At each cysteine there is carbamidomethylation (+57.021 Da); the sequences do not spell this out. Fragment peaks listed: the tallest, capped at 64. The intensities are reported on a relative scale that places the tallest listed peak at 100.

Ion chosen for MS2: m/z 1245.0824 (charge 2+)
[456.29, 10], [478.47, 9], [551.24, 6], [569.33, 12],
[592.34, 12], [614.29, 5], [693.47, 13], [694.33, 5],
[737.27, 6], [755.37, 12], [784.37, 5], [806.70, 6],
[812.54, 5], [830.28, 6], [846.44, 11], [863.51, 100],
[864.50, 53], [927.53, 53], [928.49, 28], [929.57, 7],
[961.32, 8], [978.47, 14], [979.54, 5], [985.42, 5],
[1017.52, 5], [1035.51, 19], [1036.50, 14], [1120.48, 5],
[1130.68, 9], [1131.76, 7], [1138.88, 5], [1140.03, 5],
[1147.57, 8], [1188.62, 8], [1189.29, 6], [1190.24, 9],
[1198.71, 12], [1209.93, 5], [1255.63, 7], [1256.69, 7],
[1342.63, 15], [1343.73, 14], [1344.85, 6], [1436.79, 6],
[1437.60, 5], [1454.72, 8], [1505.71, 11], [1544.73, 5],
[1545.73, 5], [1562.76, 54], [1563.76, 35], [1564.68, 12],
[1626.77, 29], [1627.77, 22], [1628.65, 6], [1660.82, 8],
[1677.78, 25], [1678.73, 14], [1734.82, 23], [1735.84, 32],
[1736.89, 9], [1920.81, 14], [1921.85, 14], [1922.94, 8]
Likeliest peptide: IPSASIWGN(deam)GYSGYGN(deam)GITNTTTR
Match probability: 99%
Other contenders: nothing close
Modified residues: deamidation on N9 and deamidation on N16 | Theoretical neutral mass: 2488.1506 Da | Intensity explained: 81% | Backbone bonds with an ion: 17 of 23 | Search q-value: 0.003 | From protein: SWI/SNF chromatin-remodeling complex subunit SNF5 (SNF5, P18480) | Protein positions: 402-425 | Organism: Saccharomyces cerevisiae | Order taken from the database: S3-S5, G17-I18, T21-R24
Ions assigned:
[456.29, 10] <b5>, [478.47, 9] <y4>, [551.24, 6] <b6-H2O>, [569.33, 12] <b6>,
[592.34, 12] <y5>, [614.29, 5] <n/a>, [693.47, 13] <y6>, [694.33, 5] <y6 iso1>,
[737.27, 6] <n/a>, [755.37, 12] <b7>, [784.37, 5] <a8>, [806.70, 6] <n/a>,
[812.54, 5] <b8>, [830.28, 6] <n/a>, [846.44, 11] <y8-NH3>, [863.51, 100] <y8>,
[864.50, 53] <y8 iso1>, [927.53, 53] <b9>, [928.49, 28] <b9 iso1>, [929.57, 7] <n/a>,
[961.32, 8] <n/a>, [978.47, 14] <y9>, [979.54, 5] <y9 iso1>, [985.42, 5] <n/a>,
[1017.52, 5] <n/a>, [1035.51, 19] <y10>, [1036.50, 14] <y10 iso1>, [1120.48, 5] <n/a>,
[1130.68, 9] <b11-NH3>, [1131.76, 7] <b11-NH3 iso1>, [1138.88, 5] <n/a>, [1140.03, 5] <y22²⁺>,
[1147.57, 8] <b11>, [1188.62, 8] <y23²⁺>, [1189.29, 6] <n/a>, [1190.24, 9] <n/a>,
[1198.71, 12] <y11>, [1209.93, 5] <n/a>, [1255.63, 7] <y12>, [1256.69, 7] <n/a>,
[1342.63, 15] <y13>, [1343.73, 14] <y13 iso1>, [1344.85, 6] <n/a>, [1436.79, 6] <b14-H2O>,
[1437.60, 5] <n/a>, [1454.72, 8] <b14>, [1505.71, 11] <y14>, [1544.73, 5] <y15-H2O>,
[1545.73, 5] <n/a>, [1562.76, 54] <y15>, [1563.76, 35] <y15 iso1>, [1564.68, 12] <n/a>,
[1626.77, 29] <b16>, [1627.77, 22] <b16 iso1>, [1628.65, 6] <n/a>, [1660.82, 8] <y16-NH3>,
[1677.78, 25] <y16>, [1678.73, 14] <y16 iso1>, [1734.82, 23] <y17>, [1735.84, 32] <n/a>,
[1736.89, 9] <n/a>, [1920.81, 14] <y18>, [1921.85, 14] <y18 iso1>, [1922.94, 8] <n/a>

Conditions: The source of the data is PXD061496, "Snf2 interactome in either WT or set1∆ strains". The sample analysed here came from Saccharomyces cerevisiae. The sample: material: Snf2-GFP affinity purification; extract: GFP nanobody pull-down, in-gel trypsin digest. Peptides were generated by digestion with trypsin. The experiment used Orbitrap Fusion as its mass spectrometer. Expect fragment mass errors of up to 0.5 m/z.